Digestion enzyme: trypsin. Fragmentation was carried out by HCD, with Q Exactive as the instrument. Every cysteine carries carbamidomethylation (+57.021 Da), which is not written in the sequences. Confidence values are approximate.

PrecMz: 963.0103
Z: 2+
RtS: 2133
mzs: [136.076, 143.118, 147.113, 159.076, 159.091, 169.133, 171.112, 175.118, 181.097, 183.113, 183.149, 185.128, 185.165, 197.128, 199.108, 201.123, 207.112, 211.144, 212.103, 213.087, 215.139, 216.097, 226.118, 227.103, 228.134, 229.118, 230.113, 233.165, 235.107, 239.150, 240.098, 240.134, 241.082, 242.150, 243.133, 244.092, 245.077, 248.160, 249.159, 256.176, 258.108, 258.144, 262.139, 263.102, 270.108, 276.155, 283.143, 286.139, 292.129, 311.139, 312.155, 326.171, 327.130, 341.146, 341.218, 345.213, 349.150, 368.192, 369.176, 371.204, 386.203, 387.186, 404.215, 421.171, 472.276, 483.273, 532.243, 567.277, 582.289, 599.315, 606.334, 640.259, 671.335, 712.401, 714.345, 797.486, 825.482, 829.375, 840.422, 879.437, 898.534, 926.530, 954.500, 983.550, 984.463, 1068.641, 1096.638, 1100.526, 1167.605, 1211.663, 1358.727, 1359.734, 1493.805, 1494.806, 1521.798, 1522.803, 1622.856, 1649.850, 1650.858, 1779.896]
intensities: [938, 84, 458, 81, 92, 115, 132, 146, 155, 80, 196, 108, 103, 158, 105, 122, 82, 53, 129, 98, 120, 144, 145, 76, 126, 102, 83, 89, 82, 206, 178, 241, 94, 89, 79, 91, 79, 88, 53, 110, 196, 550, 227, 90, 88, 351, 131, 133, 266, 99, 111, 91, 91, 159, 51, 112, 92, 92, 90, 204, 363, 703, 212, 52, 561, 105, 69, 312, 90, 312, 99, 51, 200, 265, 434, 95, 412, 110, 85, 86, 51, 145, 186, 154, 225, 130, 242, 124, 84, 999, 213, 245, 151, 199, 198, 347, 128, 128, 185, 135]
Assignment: VRDVELLTGLDFYQEK
How sure: 99%
Molecular formula: C87H137N21O28; Calculated mass: 1923.9942 Da; Mass error: +6.2 ppm; Intensity explained: 69%; Bonds covered: 13 of 15
Ion assignments:
m/z 147.113: y1
m/z 276.155: y2
m/z 404.215: y3
m/z 567.277: y4
m/z 714.345: y5
m/z 829.375: y6
m/z 1100.526: y9
m/z 256.176: b2
m/z 371.204: b3
m/z 599.315: b5
m/z 712.401: b6
m/z 825.482: b7
m/z 926.530: b8
m/z 983.550: b9
m/z 1096.638: b10
m/z 1211.663: b11
m/z 606.334: b11²⁺
m/z 1358.727: b12
m/z 1521.798: b13
m/z 1649.850: b14
m/z 258.144: y2-H2O
m/z 386.203: y3-H2O
m/z 387.186: y3-NH3
m/z 239.150: b2-NH3
m/z 582.289: b5-NH3
m/z 483.273: b9-H2O²⁺
m/z 797.486: a7
m/z 898.534: a8
m/z 1068.641: a10
m/z 1493.805: a13
m/z 954.500: prec-NH3²⁺
m/z 143.118: int(GL-CO)
m/z 159.076: int(TG)
m/z 171.112: int(GL)
m/z 197.128: int(LT-H2O)
m/z 201.123: int(VE-CO)
m/z 215.139: int(LT)
m/z 229.118: int(VE)
m/z 230.113: int(QE-CO)
m/z 235.107: int(DF-CO)
m/z 240.098: int(QE-H2O)
m/z 243.133: int(EL)
m/z 258.108: int(QE)
m/z 263.102: int(DF)
m/z 283.143: int(FY-CO)
m/z 286.139: int(GLD)
m/z 292.129: int(YQ)
m/z 311.139: int(FY)
m/z 421.171: int(YQE)
m/z 136.076: Imm-Y
m/z 1359.734: b12 iso1
m/z 1494.806: a13 iso1
m/z 1522.803: b13 iso1
m/z 1650.858: b14 iso1